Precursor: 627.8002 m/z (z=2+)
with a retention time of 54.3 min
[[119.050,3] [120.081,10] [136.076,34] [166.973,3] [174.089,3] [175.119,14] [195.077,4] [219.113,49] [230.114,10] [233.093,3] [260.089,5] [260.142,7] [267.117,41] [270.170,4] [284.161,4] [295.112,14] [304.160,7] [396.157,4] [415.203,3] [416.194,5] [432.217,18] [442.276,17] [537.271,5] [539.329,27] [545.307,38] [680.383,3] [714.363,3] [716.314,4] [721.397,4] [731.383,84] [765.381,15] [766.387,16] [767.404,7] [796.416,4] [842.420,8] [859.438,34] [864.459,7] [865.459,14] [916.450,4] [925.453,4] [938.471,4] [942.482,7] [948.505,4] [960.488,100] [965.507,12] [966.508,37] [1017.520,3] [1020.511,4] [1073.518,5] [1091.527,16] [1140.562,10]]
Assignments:
| m/z | ion |
|---|---|
| 175.12 | y1 |
| 304.16 | y2 |
| 432.22 | y3 |
| 545.31 | y4 |
| 731.38 | y5 |
| 859.44 | y6 |
| 960.49 | y7 |
| 1091.53 | y8 |
| 295.11 | b2 |
| 396.16 | b3 |
| 714.36 | y5-NH3 |
| 842.42 | y6-NH3 |
| 942.48 | y7-H2O |
| 1073.52 | y8-H2O |
| 267.12 | a2 |
| 230.11 | int(TQ) |
| 233.09 | int(MT) |
| 416.19 | int(TQW) |
| 136.08 | immonium Y |
Top hit: YMTQWIQER
Match confidence: high, 99%
Modifications: none | Theoretical neutral mass: 1253.5863 Da | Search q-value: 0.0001 | Source protein: Glycerophosphocholine cholinephosphodiesterase ENPP6 (Enpp6, B0BND0) | Protein positions: 219-227 | Organism: Rattus norvegicus

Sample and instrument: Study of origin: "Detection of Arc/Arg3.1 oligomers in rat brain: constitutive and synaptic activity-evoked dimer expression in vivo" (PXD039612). Species: Rattus norvegicus. The enzyme used for digestion was trypsin. For these measurements the instrument was Orbitrap Exploris 480 and fragmentation was done by HCD.